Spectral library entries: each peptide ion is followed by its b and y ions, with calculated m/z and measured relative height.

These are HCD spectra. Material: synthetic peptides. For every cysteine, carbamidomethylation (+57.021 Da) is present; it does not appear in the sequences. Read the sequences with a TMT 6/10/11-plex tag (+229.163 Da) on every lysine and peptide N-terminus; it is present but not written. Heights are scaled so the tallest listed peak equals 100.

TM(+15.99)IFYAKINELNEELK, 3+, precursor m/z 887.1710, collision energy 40
331.218 49 b1
376.276 100 y1
478.253 14 b2
489.360 52 y2
591.337 10 b3
618.402 34 y3
665.386 9 b7^2
665.874 6 y9^2
738.406 7 b4
747.445 32 y4
843.470 13 b10^2
844.503 18 y10^2
861.488 38 y5
880.022 8 y11^2
901.469 6 b5
961.554 14 y12^2
972.506 4 b6
974.572 28 y6
1035.088 15 y13^2
1091.630 7 y14^2
1103.615 14 y7
1142.619 4 b15^2
1217.657 38 y8
1330.742 21 y9

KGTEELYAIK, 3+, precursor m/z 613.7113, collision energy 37
294.218 3 b1^2
322.728 2 b2^2
373.252 5 b3^2
376.276 48 y1
437.774 23 b4^2
489.360 36 y2
502.295 100 b5^2
558.837 59 b6^2
560.397 46 y3
587.428 3 b1
640.369 48 b7^2
675.887 37 b8^2
723.460 39 y4
732.429 6 b9^2
745.497 2 b3
836.544 9 y5
874.540 5 b4
965.587 7 y6
1003.582 15 b5
1094.630 4 y7
1116.667 9 b6
1252.699 5 y9
1279.730 9 b7
1350.767 6 b8
1463.851 2 b9

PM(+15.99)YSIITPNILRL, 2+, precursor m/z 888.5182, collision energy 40
288.203 36 y2
327.223 16 b1
401.287 33 y3
474.258 17 b2
514.371 12 y4
637.322 10 b3
724.354 30 b4
725.467 100 y6
826.515 43 y7
837.438 53 b5
939.599 48 y8
950.522 28 b6
1051.570 23 b7
1052.683 22 y9
1139.715 34 y10
1262.665 7 b9
1302.778 35 y11